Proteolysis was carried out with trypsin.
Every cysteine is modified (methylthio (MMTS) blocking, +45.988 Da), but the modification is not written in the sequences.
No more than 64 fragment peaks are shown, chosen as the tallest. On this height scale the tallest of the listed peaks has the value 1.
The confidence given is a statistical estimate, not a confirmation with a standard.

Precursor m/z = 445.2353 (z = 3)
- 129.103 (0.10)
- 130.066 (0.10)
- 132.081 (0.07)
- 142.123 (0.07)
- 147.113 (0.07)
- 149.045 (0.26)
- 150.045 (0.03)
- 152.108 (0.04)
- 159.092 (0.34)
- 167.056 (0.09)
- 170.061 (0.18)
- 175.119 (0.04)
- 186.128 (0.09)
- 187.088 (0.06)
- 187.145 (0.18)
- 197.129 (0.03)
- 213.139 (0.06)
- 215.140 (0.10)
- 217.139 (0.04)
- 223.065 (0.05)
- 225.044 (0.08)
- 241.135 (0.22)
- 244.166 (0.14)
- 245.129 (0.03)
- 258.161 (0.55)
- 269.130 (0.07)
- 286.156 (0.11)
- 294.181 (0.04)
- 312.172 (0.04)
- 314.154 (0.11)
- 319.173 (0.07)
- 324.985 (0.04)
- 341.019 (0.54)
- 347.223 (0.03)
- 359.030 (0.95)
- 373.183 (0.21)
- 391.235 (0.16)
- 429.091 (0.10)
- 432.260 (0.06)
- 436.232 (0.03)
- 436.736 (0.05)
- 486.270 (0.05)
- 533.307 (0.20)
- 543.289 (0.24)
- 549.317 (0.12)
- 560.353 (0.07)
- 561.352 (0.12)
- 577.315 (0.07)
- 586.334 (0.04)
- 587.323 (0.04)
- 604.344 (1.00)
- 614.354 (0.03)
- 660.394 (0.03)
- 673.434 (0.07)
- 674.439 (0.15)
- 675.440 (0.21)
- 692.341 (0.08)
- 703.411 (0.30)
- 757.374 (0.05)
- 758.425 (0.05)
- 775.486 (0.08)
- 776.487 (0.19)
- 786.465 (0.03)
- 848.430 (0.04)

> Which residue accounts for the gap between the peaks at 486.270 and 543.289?
The gap comes to 57.019. The residue that fits is glycine (G), residue mass 57.021.

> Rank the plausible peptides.
  RTDIGVDWPFK (99%)

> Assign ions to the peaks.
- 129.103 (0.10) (y1-H2O)
- 130.066 (0.10) (unassigned)
- 132.081 (0.07) (unassigned)
- 142.123 (0.07) (unassigned)
- 147.113 (0.07) (y1)
- 149.045 (0.26) (unassigned)
- 150.045 (0.03) (unassigned)
- 152.108 (0.04) (unassigned)
- 159.092 (0.34) (imm(W))
- 167.056 (0.09) (unassigned)
- 170.061 (0.18) (unassigned)
- 175.119 (0.04) (unassigned)
- 186.128 (0.09) (unassigned)
- 187.088 (0.06) (unassigned)
- 187.145 (0.18) (unassigned)
- 197.129 (0.03) (unassigned)
- 213.139 (0.06) (unassigned)
- 215.140 (0.10) (unassigned)
- 217.139 (0.04) (unassigned)
- 223.065 (0.05) (unassigned)
- 225.044 (0.08) (unassigned)
- 241.135 (0.22) (unassigned)
- 244.166 (0.14) (unassigned)
- 245.129 (0.03) (unassigned)
- 258.161 (0.55) (unassigned)
- 269.130 (0.07) (unassigned)
- 286.156 (0.11) (unassigned)
- 294.181 (0.04) (y2)
- 312.172 (0.04) (unassigned)
- 314.154 (0.11) (unassigned)
- 319.173 (0.07) (unassigned)
- 324.985 (0.04) (unassigned)
- 341.019 (0.54) (unassigned)
- 347.223 (0.03) (unassigned)
- 359.030 (0.95) (unassigned)
- 373.183 (0.21) (b3)
- 391.235 (0.16) (y3)
- 429.091 (0.10) (unassigned)
- 432.260 (0.06) (unassigned)
- 436.232 (0.03) (unassigned)
- 436.736 (0.05) (unassigned)
- 486.270 (0.05) (b4)
- 533.307 (0.20) (unassigned)
- 543.289 (0.24) (b5)
- 549.317 (0.12) (unassigned)
- 560.353 (0.07) (unassigned)
- 561.352 (0.12) (unassigned)
- 577.315 (0.07) (y4)
- 586.334 (0.04) (unassigned)
- 587.323 (0.04) (unassigned)
- 604.344 (1.00) (unassigned)
- 614.354 (0.03) (unassigned)
- 660.394 (0.03) (unassigned)
- 673.434 (0.07) (unassigned)
- 674.439 (0.15) (unassigned)
- 675.440 (0.21) (unassigned)
- 692.341 (0.08) (y5)
- 703.411 (0.30) (unassigned)
- 757.374 (0.05) (unassigned)
- 758.425 (0.05) (unassigned)
- 775.486 (0.08) (unassigned)
- 776.487 (0.19) (unassigned)
- 786.465 (0.03) (unassigned)
- 848.430 (0.04) (y7)

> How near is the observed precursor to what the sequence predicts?
Computed m/z 445.2348, giving +1.1 ppm error.

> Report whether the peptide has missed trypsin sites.
Yes, 1: after R1.

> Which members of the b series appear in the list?
b3, b4 and b5.

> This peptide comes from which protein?
Vacuolar transporter chaperone complex subunit 4 (VTC4, P47075), residues 400 to 410.